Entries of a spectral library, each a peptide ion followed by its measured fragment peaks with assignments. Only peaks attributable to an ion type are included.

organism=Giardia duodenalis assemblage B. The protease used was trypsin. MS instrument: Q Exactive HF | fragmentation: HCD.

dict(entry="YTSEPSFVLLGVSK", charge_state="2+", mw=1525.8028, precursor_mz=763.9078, mzs=[1046.625,136.076,237.123,265.118,334.139,1262.702,523.815,390.235,247.107,171.076,616.404,234.145,217.081,189.087,503.320,129.102,715.472,463.179,949.571,862.544,120.081,544.315,431.229,147.113,315.203,185.092,199.071,332.160,657.396,1175.659,453.198,481.194], intensities=[100,95,72,47,35,29,26,26,23,22,22,17,16,15,14,14,13,12,12,12,11,11,11,9,8,8,7,7,7,7,6,6], ion=["y10","imm(Y)","a2","b2","b3-H2O","y12","y10^2","y4","b2-H2O","internal TS-H2O","y6","y2","internal SE","internal TS","y5","y1-H2O","y7","b4-H2O","y9","y8","imm(F)","internal PSFVL","internal PSFV","y1","y3-H2O","internal PS","internal SE-H2O","internal PSF","internal PSFVLL","y11","a4","b4"])
Estimated probability: 0.99

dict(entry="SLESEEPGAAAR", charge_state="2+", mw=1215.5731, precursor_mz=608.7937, mzs=[542.305,173.128,201.123,887.422,671.347,1016.461,800.388,86.097,271.656,175.119,102.055,330.165,199.072,217.080,998.450,328.114,346.124,317.193,259.093,445.251,243.135,241.082,399.189,312.156,84.045,189.087,653.340,215.139,246.156,525.280,528.230,158.092,869.410], intensities=[100,99,56,41,26,25,18,13,12,12,12,11,10,9,7,7,7,6,6,5,5,5,4,4,4,4,4,4,3,3,3,2,2], ion=["y6","a2","b2","y9","y7","y10","y8","imm(L/I)","y6^2","y1","imm(E)","b3","internal ES-H2O","internal ES","y10-H2O","internal ESE-H2O","internal ESE","y3","internal EE","y5","internal LE","internal EE-H2O","b4-H2O","b3-H2O","imm(E-H2O)","internal ES-CO","y7-H2O","internal LE-CO","y2","y6-NH3","b5-H2O","y1-NH3","y9-H2O"])
Estimated probability: 0.99

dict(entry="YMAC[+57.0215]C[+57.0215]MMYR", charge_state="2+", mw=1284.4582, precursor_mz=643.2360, mzs=[991.361,267.116,136.076,920.324,295.111,760.293,175.119,1122.400,338.182,600.262,104.053,133.043,469.222,460.666,232.076,175.092,366.144,392.106,204.081,158.092,321.156,321.069,203.085,363.117], intensities=[100,91,86,36,33,30,25,14,12,12,10,9,9,9,6,6,5,4,4,3,3,3,2,2], ion=["y7","a2","imm(Y)","y6","b2","y5","y1","y8","y2","y4","imm(M)","imm(C(cam))","y3","y6^2","internal AC[+57.0215]","internal MA-CO","b3","internal AC[+57.0215]C[+57.0215]","internal AC[+57.0215]-CO","y1-NH3","y2-NH3","internal C[+57.0215]C[+57.0215]","internal MA","internal MAC[+57.0215]"])
Estimated probability: 0.99

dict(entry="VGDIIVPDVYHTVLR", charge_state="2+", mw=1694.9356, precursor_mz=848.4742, mzs=[1099.588,1198.657,272.124,385.208,357.213,498.292,887.511,399.224,470.297,1311.743,550.298,286.140,227.175,213.159,599.832,201.124,788.442,175.119,129.102,597.361,569.365,1002.531,136.075,625.381,185.165,199.181,1082.559,229.118,326.244,342.203,1081.569,367.198,488.320,288.203], intensities=[100,27,24,21,20,17,13,12,11,11,11,8,7,5,4,4,4,4,4,4,3,3,3,3,3,2,2,2,2,2,2,2,2,1], ion=["y9","y10","b3","b4","a4","b5","y7","internal GDII","a5","y11","y9^2","internal GDI","internal II","internal IV","y10^2","internal TV","y6","y1","a2","b6","a6","y8","imm(Y)","y5","internal IV-CO","internal II-CO","y9-NH3","internal DI","internal IIV","internal DII","y9-H2O","b4-H2O","y4","y2"])
Estimated probability: 0.99

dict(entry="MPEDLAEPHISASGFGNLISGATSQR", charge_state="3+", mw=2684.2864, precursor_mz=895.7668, mzs=[706.347,819.433,245.076,619.316,1103.573,877.396,1552.761,510.728,950.491,342.128,932.505,1050.514,1394.682,473.178,786.332,358.144,655.293,1307.652,229.118,491.259,933.939,235.118,1164.580,1220.586,1277.614,562.295,1665.847,1465.714,227.103,637.286], intensities=[100,65,33,33,32,26,23,20,19,19,17,14,14,14,14,13,11,11,11,10,10,10,9,9,9,9,9,9,9,9], ion=["y7","y8","internal ED","y6","y11","b17^2","y16","b9^2","y19^2","internal PED","y9","y21^2","y14","b4","b7","b3","internal PEDLAE","y13","internal DL","y4","b18^2","internal PH","y23^2","b11","y25^2","y5","y17","y15","internal PE","b12-H2O^2"])
Estimated probability: 0.99